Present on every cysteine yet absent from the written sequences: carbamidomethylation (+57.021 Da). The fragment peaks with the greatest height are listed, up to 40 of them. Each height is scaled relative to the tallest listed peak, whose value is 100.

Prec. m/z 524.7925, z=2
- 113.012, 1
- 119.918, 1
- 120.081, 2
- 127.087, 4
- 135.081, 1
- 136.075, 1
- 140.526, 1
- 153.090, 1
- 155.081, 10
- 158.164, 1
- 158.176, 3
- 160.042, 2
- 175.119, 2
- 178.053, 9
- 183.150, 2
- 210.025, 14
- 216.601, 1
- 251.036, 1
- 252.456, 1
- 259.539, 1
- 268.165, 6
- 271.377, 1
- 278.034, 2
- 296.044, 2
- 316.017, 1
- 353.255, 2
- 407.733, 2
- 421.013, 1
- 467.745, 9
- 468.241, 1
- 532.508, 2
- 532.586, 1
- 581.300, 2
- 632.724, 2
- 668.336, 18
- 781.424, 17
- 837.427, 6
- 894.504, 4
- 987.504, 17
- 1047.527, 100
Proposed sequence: GPILSFASTR (prob. 0.99)
PTMs: none; Chemical formula: C47H77N13O14; Precursor mass error: -0.8 ppm; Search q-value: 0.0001; From protein: Replication factor C subunit 5 (RFC5, P40937)
What each peak is:
ion	m/z
y6	668.336
y7	781.424
b2	155.081
b3	268.165
a2	127.087
y8	894.504
y5	581.300
y1	175.119
imm. F	120.081

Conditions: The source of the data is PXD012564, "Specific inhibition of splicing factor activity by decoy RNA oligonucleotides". Species of origin: Homo sapiens. Sample conditions: strain: HEK293; material: nuclear extract; extract: biotinylated RNA oligonucleotide pull-down. Enzyme used for proteolysis: trypsin. For these measurements the instrument was Q Exactive. Where isotope peaks gave a fragment's charge, it was converted to its singly charged m/z.